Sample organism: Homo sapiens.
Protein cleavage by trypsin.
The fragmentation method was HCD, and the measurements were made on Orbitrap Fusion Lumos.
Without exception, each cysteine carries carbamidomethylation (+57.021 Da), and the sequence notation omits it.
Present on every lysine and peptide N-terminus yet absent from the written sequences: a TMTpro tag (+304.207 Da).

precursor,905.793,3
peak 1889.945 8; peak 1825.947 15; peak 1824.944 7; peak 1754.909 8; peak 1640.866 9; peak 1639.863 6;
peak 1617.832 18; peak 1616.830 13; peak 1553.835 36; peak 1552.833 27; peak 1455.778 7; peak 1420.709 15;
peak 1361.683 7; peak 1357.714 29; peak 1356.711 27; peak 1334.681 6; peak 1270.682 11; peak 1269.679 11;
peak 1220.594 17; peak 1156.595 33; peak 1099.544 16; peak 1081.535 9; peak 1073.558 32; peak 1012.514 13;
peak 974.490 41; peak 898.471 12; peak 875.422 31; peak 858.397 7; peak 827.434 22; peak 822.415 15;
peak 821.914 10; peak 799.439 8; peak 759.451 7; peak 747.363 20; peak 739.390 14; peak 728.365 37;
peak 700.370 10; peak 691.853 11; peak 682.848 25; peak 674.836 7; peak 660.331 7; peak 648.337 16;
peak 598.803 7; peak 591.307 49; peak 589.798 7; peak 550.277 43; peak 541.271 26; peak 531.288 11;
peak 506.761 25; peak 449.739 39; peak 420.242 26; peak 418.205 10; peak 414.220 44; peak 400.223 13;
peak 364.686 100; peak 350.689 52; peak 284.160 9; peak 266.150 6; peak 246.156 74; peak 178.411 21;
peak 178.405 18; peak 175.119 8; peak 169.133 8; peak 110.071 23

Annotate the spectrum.
Imm-H at 110.071 | y1 at 175.119 | y2 at 246.156 | y5++ at 266.150 | int. SPV at 284.160 | b4++ at 364.686 | b5++ at 414.220 | y4 at 418.205 | b1 at 420.242 | b6++ at 449.739 | b7++ at 506.761 | y5 at 531.288 | b8-H2O++ at 541.271 | b8++ at 550.277 | b9-H2O++ at 589.798 | b3 at 591.307 | b9++ at 598.803 | b10++ at 648.337 | y6 at 660.331 | b11-H2O++ at 682.848 | b11++ at 691.853 | a4 at 700.370 | b4 at 728.365 | b12-H2O++ at 739.390 | y7 at 747.363 | a5 at 799.439 | b13++ at 821.914 | b13++ 13C at 822.415 | b5 at 827.434 | y8-NH3 at 858.397 | y8 at 875.422 | b6 at 898.471 | y9 at 974.490 | b7 at 1012.514 | y10 at 1073.558 | b8-H2O at 1081.535 | b8 at 1099.544 | y11-CH4SO at 1156.595 | y11 at 1220.594 | y12-CH4SO at 1269.679 | y12-CH4SO 13C at 1270.682 | y13-CH4SO at 1356.711 | y13-CH4SO 13C at 1357.714 | y13 at 1420.709 | y14-CH4SO at 1455.778 | y15-CH4SO at 1552.833 | y15-CH4SO 13C at 1553.835 | y15 at 1616.830 | y15 13C at 1617.832 | y16-CH4SO at 1639.863 | y16-CH4SO 13C at 1640.866 | y18-CH4SO at 1824.944 | y18-CH4SO 13C at 1825.947

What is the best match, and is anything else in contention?
N(+0.98)GNHVANSPVSIM(+15.99)VVQSEIGDAR
Chance of being right: 0.99
Alternatives: none